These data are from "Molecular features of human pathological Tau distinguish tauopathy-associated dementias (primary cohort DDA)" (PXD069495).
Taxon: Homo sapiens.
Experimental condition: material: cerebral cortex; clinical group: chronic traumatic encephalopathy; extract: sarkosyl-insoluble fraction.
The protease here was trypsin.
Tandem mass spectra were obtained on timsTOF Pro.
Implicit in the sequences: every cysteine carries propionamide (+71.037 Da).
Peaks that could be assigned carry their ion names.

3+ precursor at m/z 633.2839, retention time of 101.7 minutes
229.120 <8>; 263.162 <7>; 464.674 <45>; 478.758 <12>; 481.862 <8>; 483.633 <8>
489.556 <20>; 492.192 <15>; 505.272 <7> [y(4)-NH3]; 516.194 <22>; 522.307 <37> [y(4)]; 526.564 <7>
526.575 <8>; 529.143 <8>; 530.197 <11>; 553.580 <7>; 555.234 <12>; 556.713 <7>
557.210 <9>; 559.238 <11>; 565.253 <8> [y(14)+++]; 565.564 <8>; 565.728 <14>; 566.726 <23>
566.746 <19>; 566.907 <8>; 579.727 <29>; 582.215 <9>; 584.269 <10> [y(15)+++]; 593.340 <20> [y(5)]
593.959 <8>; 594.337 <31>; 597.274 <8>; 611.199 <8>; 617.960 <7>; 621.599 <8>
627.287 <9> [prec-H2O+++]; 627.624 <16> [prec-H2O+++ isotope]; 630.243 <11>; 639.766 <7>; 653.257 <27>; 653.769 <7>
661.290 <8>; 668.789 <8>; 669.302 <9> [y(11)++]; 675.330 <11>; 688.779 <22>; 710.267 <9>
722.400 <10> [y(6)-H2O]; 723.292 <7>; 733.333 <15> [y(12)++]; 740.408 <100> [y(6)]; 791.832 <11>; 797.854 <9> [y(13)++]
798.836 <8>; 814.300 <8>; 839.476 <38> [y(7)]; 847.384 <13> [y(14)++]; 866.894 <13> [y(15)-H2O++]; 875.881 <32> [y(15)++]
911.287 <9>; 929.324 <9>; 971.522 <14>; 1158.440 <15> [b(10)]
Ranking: {"FGVEQDVDMVFASFIR with a calcium ion in place of two protons (+37.947 Da) (unlocalised)": 0.90}
Source protein: Pyruvate kinase PKM (PKM, P14618)
Taxon: Homo sapiens